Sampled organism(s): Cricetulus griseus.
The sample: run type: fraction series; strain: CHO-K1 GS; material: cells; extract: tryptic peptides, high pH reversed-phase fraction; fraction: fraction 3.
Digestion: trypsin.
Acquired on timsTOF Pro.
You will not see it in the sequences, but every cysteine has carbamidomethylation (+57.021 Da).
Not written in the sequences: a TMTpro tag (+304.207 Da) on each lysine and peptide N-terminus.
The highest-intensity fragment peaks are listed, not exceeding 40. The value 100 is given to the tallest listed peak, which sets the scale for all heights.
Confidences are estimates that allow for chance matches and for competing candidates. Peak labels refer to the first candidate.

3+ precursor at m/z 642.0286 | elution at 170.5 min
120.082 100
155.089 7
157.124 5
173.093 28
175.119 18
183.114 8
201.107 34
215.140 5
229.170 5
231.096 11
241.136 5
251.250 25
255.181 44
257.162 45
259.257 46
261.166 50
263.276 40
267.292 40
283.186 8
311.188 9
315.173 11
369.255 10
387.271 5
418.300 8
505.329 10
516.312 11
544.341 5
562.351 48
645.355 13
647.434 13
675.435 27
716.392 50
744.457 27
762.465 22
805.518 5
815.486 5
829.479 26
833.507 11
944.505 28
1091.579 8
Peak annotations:
y1	175.119
y3	387.271
y4	516.312
y5	645.355
y6	716.392
y7	829.479
y8	944.505
y9	1091.579
b1	418.300
b2	505.329
b3	562.351
b4	675.435
b5	762.465
b6	833.507
y2-NH3	257.162
b3-H2O	544.341
b5-H2O	744.457
b6-H2O	815.486
imm F	120.082
Proposed sequence: LSGLSAFDIAEELVR
Reliability: 99%
Modifications: only the fixed ones
Molecular formula: C80[13C]7H143N19[15N]2O27
Calculated monoisotopic mass: 1923.0638 Da
Mass error: +0.1 ppm
Explained intensity: 53%
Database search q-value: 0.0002